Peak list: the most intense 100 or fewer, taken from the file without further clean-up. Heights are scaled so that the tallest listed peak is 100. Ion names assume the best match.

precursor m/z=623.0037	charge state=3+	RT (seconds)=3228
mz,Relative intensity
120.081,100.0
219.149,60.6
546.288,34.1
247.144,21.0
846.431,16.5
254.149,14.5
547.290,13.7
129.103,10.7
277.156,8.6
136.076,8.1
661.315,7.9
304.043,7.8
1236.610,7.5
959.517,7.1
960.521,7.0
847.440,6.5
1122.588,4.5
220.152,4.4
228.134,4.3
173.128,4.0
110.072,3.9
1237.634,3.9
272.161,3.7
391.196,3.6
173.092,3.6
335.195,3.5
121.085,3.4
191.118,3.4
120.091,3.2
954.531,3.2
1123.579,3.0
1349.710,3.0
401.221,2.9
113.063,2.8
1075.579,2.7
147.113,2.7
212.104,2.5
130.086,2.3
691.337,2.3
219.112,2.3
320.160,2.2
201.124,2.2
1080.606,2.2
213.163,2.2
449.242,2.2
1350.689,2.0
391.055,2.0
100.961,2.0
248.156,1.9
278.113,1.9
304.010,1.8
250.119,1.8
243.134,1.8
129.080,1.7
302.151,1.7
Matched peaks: Imm-F (120.081); Imm-F iso1 (121.085); y1-H2O (129.103); y1-NH3 (130.086); Imm-Y (136.076); y1 (147.113); internal-AT (173.092); internal-TV-CO (173.128); internal-FA-CO (191.118); internal-TV (201.124); internal-PN (212.104); internal-FA (219.112); a2 (219.149); a2 iso1 (220.152); internal-LN (228.134); b2 (247.144); y2 (248.156); internal-NY-CO (250.119); internal-ATV-H2O (254.149); internal-ATV (272.161); internal-YL (277.156); internal-NY (278.113); internal-FAT-H2O (302.151); internal-FAT (320.160); y3 (335.195); internal-LNY (391.196); b4-H2O (401.221); y4 (449.242); y5 (546.288); y5 iso1 (547.290); y6 (661.315); y8 (846.431); y8 iso1 (847.440); y9 (959.517); y9 iso1 (960.521); y10 (1122.588); y11 (1236.610); y12 (1349.710)
Leading candidate: VFATVLNYLGKDPNSTK
Conf.: very high
Modifications: none; Theoretical neutral mass: 1865.9887 Da; Error: +0.3 ppm; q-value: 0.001; Protein match: Putrescine-binding periplasmic protein PotF (potF, P31133); Residues: 186-202; Taxon: Escherichia coli; Precursor neutral mass: 1865.989 Da; Peptide ends: one end was not made by the enzyme; Order not fixed by the main ion series: V1-F2, A3-V5, G10-K11

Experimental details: The sample analysed here came from Escherichia coli. Experimental condition: material: periplasmic proteins; medium: M9 medium; mixed: unlabeled and 15N-labeled cells; fraction: 7. Digestion of the proteins employed trypsin. These are HCD spectra acquired on Q Exactive.